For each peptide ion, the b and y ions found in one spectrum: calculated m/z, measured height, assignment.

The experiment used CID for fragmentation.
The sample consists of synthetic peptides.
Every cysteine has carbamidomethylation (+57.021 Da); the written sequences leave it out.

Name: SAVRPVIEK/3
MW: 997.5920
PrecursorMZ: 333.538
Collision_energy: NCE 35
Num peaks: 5
159.076 8 b(2)
293.184 1 y(5)(2+)
371.235 6 y(6)(2+)
420.769 100 y(7)(2+)
456.287 10 y(8)(2+)

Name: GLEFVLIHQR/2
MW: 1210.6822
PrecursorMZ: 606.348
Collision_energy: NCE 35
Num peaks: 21
175.119 4 y(1)
300.155 11 b(3)
303.178 26 y(2)
333.706 2 y(5)(2+)
383.240 4 y(6)(2+)
440.236 75 y(3)
447.224 16 b(4)
456.774 38 y(7)(2+)
519.293 5 b(9)(2+)
521.296 31 y(8)(2+)
546.292 29 b(5)
553.320 81 y(4)
577.838 9 y(9)(2+)
659.376 29 b(6)
666.405 100 y(5)
765.473 40 y(6)
772.460 19 b(7)
909.519 32 b(8)
912.541 25 y(7)
1037.578 10 b(9)
1041.584 6 y(8)

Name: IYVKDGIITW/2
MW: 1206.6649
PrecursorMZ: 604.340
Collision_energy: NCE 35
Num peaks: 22
205.097 23 y(1)
277.155 35 b(2)
306.145 57 y(2)
376.223 11 b(3)
416.732 3 y(7)(2+)
419.229 16 y(3)
451.771 2 b(8)(2+)
466.266 2 y(8)(2+)
502.295 16 b(9)(2+)
504.318 5 b(4)
532.313 3 y(4)
547.798 5 y(9)(2+)
589.334 4 y(5)
619.345 3 b(5)
676.366 4 b(6)
704.361 7 y(6)
789.451 40 b(7)
832.456 32 y(7)
902.535 98 b(8)
931.525 100 y(8)
1003.582 67 b(9)
1094.588 6 y(9)

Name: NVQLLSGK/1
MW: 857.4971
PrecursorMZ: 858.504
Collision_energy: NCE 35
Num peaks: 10
291.166 14 y(3)
342.177 70 b(3)
404.250 57 y(4)
455.261 100 b(4)
517.334 64 y(5)
568.345 38 b(5)
645.393 39 y(6)
655.377 28 b(6)
712.399 25 b(7)
744.461 15 y(7)

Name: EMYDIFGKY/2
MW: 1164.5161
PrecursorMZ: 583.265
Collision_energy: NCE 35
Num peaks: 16
182.081 14 y(1)
261.090 3 b(2)
310.176 5 y(2)
367.198 52 y(3)
424.154 1 b(3)
453.224 9 y(7)(2+)
492.728 4 b(8)(2+)
514.266 100 y(4)
539.181 2 b(4)
627.350 14 y(5)
652.265 6 b(5)
742.377 13 y(6)
799.333 4 b(6)
856.355 2 b(7)
905.440 14 y(7)
984.450 13 b(8)

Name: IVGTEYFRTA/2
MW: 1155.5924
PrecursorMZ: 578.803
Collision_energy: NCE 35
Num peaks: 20
191.103 2 y(2)
213.160 15 b(2)
270.181 3 b(3)
347.204 9 y(3)
371.229 5 b(4)
444.217 2 y(7)(2+)
472.727 5 y(8)(2+)
483.756 6 b(8)(2+)
494.272 16 y(4)
500.271 8 b(5)
522.261 7 y(9)(2+)
534.280 13 b(9)(2+)
657.336 31 y(5)
663.335 4 b(6)
786.378 21 y(6)
810.403 4 b(7)
887.426 7 y(7)
944.447 100 y(8)
966.504 8 b(8)
1043.516 4 y(9)

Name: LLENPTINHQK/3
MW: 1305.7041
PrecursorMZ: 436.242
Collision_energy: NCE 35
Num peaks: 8
227.175 11 b(2)
419.233 5 y(7)(2+)
476.254 7 y(8)(2+)
526.273 2 y(4)
540.775 100 y(9)(2+)
597.317 26 y(10)(2+)
639.357 2 y(5)
837.458 2 y(7)

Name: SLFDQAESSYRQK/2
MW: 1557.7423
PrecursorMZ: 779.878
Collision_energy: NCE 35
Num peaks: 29
275.171 5 y(2)
348.192 6 b(3)
384.704 3 y(6)(2+)
431.272 13 y(3)
449.225 2 y(7)(2+)
463.219 10 b(4)
484.743 3 y(8)(2+)
548.773 51 y(9)(2+)
591.277 12 b(5)
594.336 22 y(4)
606.286 38 y(10)(2+)
642.796 4 b(11)(2+)
662.314 14 b(6)
679.820 100 y(11)(2+)
681.368 35 y(5)
706.826 6 b(12)(2+)
736.362 21 y(12)(2+)
768.400 62 y(6)
791.357 5 b(7)
878.389 4 b(8)
897.442 50 y(7)
965.421 2 b(9)
968.480 52 y(8)
1096.538 28 y(9)
1128.484 2 b(10)
1211.565 16 y(10)
1284.585 19 b(11)
1358.634 10 y(11)
1412.644 9 b(12)

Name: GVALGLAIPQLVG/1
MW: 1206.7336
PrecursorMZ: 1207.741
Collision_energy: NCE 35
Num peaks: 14
398.240 2 b(5)
511.324 3 b(6)
513.303 35 y(5)
582.361 24 b(7)
626.387 6 y(6)
695.445 65 b(8)
697.424 4 y(7)
792.498 3 b(9)
867.530 3 y(9)
920.556 13 b(10)
980.614 2 y(10)
1033.641 46 b(11)
1051.651 3 y(11)
1132.709 100 b(12)